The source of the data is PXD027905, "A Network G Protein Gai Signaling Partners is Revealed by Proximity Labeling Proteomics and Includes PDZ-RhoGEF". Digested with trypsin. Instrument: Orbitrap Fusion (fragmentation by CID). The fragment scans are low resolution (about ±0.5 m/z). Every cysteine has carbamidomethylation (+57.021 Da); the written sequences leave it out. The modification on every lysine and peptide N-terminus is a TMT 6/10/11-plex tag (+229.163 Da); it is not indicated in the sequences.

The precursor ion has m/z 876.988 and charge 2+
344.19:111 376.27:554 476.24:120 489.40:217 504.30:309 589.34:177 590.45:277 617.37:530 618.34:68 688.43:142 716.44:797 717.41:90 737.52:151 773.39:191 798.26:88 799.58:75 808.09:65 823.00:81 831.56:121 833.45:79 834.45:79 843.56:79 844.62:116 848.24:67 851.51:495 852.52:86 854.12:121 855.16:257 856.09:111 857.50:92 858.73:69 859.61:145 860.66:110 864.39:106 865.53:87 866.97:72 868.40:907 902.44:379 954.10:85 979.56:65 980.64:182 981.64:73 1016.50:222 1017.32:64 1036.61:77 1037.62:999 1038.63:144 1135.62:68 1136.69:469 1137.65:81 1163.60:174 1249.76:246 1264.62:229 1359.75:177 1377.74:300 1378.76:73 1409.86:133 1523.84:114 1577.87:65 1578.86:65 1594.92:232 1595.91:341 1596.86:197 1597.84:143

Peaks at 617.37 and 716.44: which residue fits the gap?
The residue matching the gap of 99.07 is valine (V), residue mass 99.07.

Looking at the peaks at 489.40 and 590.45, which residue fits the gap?
Taking the difference yields 101.05, in agreement with threonine (T), residue mass 101.05.

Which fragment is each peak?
{"376.27": "y1 +K", "489.40": "y2 +I", "590.45": "y3 +T", "737.52": "y4 +F", "851.51": "y5 +N", "980.64": "y6 +E", "1037.62": "y7 +G", "1136.69": "y8 +V", "1249.76": "y9 +L", "1409.86": "y10 +C", "344.19": "b1 +N", "504.30": "b2 +C", "617.37": "b3 +L", "716.44": "b4 +V", "773.39": "b5 +G", "902.44": "b6 +E", "1016.50": "b7 +N", "1163.60": "b8 +F", "1264.62": "b9 +T", "1377.74": "b10 +I", "833.45": "y5-H2O", "834.45": "y5-NH3", "1359.75": "b10-H2O", "476.24": "a2", "589.34": "a3", "688.43": "a4", "1135.62": "a8", "868.40": "precursor-H2O 2+", "618.34": "b3 isotope", "717.41": "b4 isotope", "852.52": "y5 isotope", "981.64": "y6 isotope", "1017.32": "b7 isotope", "1038.63": "y7 isotope", "1137.65": "y8 isotope", "1378.76": "b10 isotope"}

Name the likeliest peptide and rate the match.
NCLVGENFTIK - secure, 99%

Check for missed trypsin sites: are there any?
No missed cleavages.

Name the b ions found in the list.
b1, b2, b3, b4, b5, b6, b7, b8, b9 and b10.

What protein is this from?
Epithelial discoidin domain-containing receptor 1 (DDR1, Q08345), residues 771 to 781.